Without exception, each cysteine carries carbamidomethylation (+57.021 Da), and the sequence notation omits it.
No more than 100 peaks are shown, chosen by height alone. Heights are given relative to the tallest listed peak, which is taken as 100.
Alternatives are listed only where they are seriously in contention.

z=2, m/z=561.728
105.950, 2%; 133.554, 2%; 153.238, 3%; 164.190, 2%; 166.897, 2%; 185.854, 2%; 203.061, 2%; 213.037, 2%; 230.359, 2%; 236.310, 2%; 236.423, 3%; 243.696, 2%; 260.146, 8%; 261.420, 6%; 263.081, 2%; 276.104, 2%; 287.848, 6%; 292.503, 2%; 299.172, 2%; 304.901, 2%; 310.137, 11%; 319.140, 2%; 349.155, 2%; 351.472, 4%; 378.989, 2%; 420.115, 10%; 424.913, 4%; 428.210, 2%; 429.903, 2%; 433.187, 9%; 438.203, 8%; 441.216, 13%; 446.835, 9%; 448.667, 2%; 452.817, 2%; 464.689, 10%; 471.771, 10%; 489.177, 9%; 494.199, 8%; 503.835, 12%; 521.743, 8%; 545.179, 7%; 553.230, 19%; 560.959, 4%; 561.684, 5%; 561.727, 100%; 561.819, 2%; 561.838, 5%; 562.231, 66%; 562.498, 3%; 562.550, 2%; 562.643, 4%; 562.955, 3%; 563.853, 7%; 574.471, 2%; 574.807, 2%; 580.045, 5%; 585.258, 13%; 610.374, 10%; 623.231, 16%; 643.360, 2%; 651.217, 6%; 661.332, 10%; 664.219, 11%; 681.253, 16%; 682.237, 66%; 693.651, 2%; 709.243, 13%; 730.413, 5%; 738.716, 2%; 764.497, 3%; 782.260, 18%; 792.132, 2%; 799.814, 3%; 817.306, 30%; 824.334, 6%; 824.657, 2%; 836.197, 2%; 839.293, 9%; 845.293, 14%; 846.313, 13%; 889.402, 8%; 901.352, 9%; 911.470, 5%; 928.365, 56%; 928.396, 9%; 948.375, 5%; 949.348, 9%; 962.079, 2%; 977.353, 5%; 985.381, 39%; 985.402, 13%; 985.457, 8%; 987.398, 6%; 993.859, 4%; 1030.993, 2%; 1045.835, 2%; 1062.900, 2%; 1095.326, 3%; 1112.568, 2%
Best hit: HGPFY[Phospho]YMK 0.85 or other 0.15
Chemical formula: C51H68N11O14PS; Theoretical neutral mass: 1121.4406 Da; Cleavages seen: 4 of 7; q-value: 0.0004; Residues the ladder does not order: P3-Y5, M7-K8
Peak identities:
y3 +YMK: 441.216
y6 +PFY[Phospho]: 928.365
y6++: 464.689
y7 +G: 985.381
b5: 682.237
b6 +Y: 845.293
b5-H2O: 664.219
a6: 817.306
precursor++: 561.727
int(GPFY[Phospho]): 545.179
int(PFY[Phospho]Y): 651.217
int(PFY[Phospho]YM): 782.260
precursor++ 13C: 562.231

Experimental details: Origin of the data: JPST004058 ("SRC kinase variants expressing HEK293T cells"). Sample source (organism): Homo sapiens. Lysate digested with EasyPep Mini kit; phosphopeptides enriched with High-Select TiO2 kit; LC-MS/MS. Experimental condition: strain: HEK293T; material: cell lysate; extract: TiO2 phosphopeptide enrichment. Proteolysis: trypsin.